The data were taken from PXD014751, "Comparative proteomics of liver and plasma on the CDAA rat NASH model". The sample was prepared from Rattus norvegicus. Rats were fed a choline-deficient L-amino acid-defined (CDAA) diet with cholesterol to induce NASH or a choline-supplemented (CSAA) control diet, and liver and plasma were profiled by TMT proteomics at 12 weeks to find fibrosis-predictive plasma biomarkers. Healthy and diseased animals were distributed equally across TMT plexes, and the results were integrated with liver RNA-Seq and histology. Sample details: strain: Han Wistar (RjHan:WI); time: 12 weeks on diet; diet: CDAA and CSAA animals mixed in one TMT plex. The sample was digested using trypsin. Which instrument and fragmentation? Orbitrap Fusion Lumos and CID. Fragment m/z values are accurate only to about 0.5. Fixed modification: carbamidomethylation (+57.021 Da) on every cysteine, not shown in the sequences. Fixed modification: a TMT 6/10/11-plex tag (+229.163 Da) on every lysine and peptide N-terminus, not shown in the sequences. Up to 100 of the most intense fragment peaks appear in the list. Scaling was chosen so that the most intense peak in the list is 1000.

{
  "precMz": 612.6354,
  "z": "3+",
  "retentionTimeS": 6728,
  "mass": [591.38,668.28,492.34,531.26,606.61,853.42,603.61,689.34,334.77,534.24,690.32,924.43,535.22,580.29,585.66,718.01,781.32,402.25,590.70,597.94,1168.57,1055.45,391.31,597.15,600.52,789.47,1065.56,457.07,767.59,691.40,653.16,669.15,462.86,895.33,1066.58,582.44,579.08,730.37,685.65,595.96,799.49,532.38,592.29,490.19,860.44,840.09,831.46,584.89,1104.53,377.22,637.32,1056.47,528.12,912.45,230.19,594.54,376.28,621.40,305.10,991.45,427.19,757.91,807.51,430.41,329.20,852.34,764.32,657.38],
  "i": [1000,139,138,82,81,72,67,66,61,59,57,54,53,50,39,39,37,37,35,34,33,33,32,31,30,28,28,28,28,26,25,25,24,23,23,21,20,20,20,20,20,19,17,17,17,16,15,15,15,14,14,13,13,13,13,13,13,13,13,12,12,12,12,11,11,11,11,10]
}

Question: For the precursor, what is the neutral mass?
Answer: Mass (neutral) 1834.884 Da, computed as (m/z − 1.00728) × 3.

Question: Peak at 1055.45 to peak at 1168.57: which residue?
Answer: For a gap of 113.12, the match is leucine or isoleucine (L/I), with residue mass 113.08.

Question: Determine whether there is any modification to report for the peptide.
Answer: Yep: oxidation on M1.

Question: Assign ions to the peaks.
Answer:
| m/z | ion |
|---|---|
| 402.25 | y3 +VQR |
| 531.26 | y4 +E |
| 668.28 | y5 +H |
| 334.77 | y5²⁺ |
| 781.32 | y6 +I |
| 391.31 | y6²⁺ |
| 912.45 | y7 +M |
| 492.34 | y8²⁺ +A |
| 600.52 | y10²⁺ +TD |
| 853.42 | b5 |
| 924.43 | b6 +A |
| 462.86 | b6²⁺ |
| 1055.45 | b7 +M |
| 1168.57 | b8 +I |
| 718.01 | b10²⁺ +HE |
| 767.59 | b11²⁺ +V |
| 591.38 | y10-H2O²⁺ |
| 606.61 | parent-H2O³⁺ |
| 532.38 | y4+i |
| 669.15 | y5+i |
| 1056.47 | b7+i |

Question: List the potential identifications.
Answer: M[+15.9949]PYTDAMIHEVQR
ID confidence: high, 99%

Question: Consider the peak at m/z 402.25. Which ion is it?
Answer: What appears at m/z 402.25 is y3, namely the last 3 residues (VQR), charge 1+.